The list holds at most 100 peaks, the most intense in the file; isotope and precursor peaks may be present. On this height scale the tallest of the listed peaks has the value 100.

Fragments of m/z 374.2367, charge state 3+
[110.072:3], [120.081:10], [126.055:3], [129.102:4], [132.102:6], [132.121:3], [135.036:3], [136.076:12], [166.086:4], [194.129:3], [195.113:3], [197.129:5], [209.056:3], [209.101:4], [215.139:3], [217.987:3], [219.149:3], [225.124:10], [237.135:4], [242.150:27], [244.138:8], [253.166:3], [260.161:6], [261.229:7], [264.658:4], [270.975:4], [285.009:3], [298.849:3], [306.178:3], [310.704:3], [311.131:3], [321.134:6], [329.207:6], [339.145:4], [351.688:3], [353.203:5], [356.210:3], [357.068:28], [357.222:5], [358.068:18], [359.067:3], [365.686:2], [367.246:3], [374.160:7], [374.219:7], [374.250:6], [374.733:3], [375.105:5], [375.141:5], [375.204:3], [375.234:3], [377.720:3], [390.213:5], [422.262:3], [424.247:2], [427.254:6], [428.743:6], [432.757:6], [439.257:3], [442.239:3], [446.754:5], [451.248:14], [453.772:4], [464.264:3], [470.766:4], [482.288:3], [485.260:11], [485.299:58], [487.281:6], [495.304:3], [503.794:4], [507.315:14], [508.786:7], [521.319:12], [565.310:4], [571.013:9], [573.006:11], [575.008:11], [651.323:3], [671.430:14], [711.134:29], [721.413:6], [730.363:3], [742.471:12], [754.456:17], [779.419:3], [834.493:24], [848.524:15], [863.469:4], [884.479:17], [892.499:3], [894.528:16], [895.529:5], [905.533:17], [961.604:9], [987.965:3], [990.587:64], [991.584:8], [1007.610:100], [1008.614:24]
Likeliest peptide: LPRPIRQQL
Reliability: probable, 95%
Modified residues: none
Molecular formula: C50H89N17O12
Share of listed intensity explained: 29%
Backbone bonds with an ion: 5 of 8
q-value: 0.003
Protein match: General transcription factor 3C polypeptide 1 (GTF3C1, Q12789)
Species: Homo sapiens
Order taken from the database: P2-R3, I5-Q7
Marked peaks: 132.102 [y(1)], 260.161 [y(2)], 329.207 [y(5)++], 754.456 [y(6)], 1007.610 [y(8)], 367.246 [b(3)], 495.304 [b(8)++], 242.150 [y(2)-H2O], 990.587 [y(8)-NH3], 991.584 [y(8)-NH3 M+1], 1008.614 [y(8) M+1]

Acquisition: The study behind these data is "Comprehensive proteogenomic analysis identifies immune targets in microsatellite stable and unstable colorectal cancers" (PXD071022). Taxon: Homo sapiens. Sample conditions: material: primary tumor tissue (colon); clinical group: colorectal adenocarcinoma; extract: HLA class I peptides (W6/32 immunoprecipitation). The peptides were not produced by a protease digestion step. Instrument of acquisition: Orbitrap Ascend.